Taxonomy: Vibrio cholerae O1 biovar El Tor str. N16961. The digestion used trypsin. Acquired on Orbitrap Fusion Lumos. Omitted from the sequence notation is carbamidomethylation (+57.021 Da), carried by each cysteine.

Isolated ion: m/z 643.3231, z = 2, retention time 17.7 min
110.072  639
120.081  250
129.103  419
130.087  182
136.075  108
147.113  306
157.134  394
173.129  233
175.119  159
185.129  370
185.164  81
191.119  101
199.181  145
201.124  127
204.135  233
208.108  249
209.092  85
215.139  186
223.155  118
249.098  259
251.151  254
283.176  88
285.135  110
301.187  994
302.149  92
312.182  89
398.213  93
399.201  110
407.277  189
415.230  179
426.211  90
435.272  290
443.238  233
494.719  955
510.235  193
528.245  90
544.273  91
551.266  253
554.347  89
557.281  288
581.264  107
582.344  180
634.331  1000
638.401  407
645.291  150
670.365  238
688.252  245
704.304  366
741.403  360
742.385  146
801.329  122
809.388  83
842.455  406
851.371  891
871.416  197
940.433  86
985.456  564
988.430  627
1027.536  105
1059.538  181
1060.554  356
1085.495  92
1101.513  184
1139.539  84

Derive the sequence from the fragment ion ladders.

Taking the precursor at m/z 643.3231 with its charge of 2+, we get a neutral mass of 1284.632 Da.

Stepping through the y ions from the C-terminus, beginning from water plus a proton (19.018):
y1 147.113: +128.095 = K
y2 204.135: +57.022 = G
y3 301.187: +97.052 = P
y4 415.230: +114.043 = N
y5 544.273: +129.043 = E
y6 704.304: +160.031 = C(+57.02)
y7 851.371: +147.067 = F
y8 988.430: +137.059 = H
y9 1101.513: +113.083 = L/I
From the last y ion up to MH+: 184.13 = possibly A + L/I

Series: b; read from: N-terminus; start: a proton (1.007):
b2 185.129: +184.122 = possibly A + L/I
b4 435.272: +250.143 = possibly H + L/I
b5 582.344: +147.072 = F
b7 871.416: +289.072 = possibly C(+57.02) + E
b8 985.456: +114.040 = N
b10 1139.539: +154.083 = possibly G + P
From the end of the b ladder to the whole peptide (MH+, less water): 128.09 = K

From these steps alone: [gap 184.122]LHFCENPGK. Leu and Ile weigh the same, so both are written L.

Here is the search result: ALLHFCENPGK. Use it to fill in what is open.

AL accounts for the 184.122 gap (calc. 184.121).
The whole peptide comes to 1284.628 Da, against 1284.632 measured.

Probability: 99%
Annotated peaks:
- immonium H, 110.072
- immonium F, 120.081
- y1-H2O, 129.103
- y1-NH3, 130.087
- y1, 147.113
- a2, 157.134
- b2, 185.129
- y2, 204.135
- LH-CO internal, 223.155
- LH internal, 251.151
- y3-H2O, 283.176
- HF internal, 285.135
- y3, 301.187
- a4, 407.277
- y4, 415.230
- b4, 435.272
- y8^2, 494.719
- y5, 544.273
- y9^2, 551.266
- a5, 554.347
- b5, 582.344
- y6, 704.304
- y7, 851.371
- b7, 871.416
- b8, 985.456
- y8, 988.430
- y9, 1101.513
- b10, 1139.539
Probable co-eluting peptide: QPAFTAINPNGR (2+, m/z 643.33): y1 175.119, y4 443.238, y5 557.281, y6 670.365, y7 741.403, y10 1060.554